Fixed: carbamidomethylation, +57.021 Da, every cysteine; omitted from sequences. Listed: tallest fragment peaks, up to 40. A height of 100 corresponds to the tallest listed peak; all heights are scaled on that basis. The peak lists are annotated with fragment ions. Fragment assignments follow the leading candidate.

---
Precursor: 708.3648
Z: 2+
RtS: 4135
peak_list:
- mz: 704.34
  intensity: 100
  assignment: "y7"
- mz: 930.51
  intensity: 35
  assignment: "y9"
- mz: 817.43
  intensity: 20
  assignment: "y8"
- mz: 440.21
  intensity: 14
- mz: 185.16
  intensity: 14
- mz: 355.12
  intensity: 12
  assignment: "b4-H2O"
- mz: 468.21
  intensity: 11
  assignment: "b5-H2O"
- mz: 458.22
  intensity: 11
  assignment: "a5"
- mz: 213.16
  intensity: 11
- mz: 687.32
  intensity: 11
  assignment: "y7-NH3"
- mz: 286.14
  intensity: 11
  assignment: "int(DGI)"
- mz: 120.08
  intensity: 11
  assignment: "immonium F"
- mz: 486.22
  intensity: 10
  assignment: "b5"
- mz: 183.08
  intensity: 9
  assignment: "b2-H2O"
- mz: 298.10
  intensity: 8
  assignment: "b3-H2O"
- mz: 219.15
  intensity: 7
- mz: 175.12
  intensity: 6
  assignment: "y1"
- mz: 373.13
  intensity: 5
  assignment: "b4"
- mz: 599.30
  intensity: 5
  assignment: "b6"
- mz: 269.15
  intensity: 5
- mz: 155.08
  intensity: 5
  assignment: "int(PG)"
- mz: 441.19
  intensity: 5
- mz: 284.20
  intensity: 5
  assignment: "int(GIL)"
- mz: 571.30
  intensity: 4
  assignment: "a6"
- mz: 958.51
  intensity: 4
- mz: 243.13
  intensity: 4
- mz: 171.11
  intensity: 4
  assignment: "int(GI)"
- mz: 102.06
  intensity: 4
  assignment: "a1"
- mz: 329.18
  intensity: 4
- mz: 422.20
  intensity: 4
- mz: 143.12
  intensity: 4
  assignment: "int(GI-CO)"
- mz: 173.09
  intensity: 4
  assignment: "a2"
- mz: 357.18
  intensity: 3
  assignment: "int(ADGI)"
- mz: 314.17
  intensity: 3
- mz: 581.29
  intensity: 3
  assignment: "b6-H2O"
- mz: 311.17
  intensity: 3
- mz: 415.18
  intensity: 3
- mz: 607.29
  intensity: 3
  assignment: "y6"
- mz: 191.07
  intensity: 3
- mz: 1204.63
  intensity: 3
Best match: EADGILIPGGFGNR, 0.90
Mods: none
Molecular formula: C62H98N18O20
Share of listed intensity explained: 78%
Bonds covered: 6 of 13
Neutral mass: 1414.715 Da
Order not shown by the fragments: E1-G4, G9-N13

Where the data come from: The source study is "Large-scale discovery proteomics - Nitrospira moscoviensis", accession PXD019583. The sample under study is from Nitrospira moscoviensis. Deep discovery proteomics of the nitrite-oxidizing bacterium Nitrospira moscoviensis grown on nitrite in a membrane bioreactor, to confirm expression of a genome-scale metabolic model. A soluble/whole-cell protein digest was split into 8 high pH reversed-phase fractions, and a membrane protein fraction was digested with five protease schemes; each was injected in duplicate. Conditions of this sample: run type: fraction series; strain: M-1; genome: NZ_CP011801.1; material: cells; medium: NOB mineral salts medium with nitrite; setting: membrane bioreactor, steady state; extract: soluble protein fraction, high pH reversed-phase fractionated; fraction: high pH fraction 5. The sample was digested using trypsin. Analysis was carried out on Q Exactive.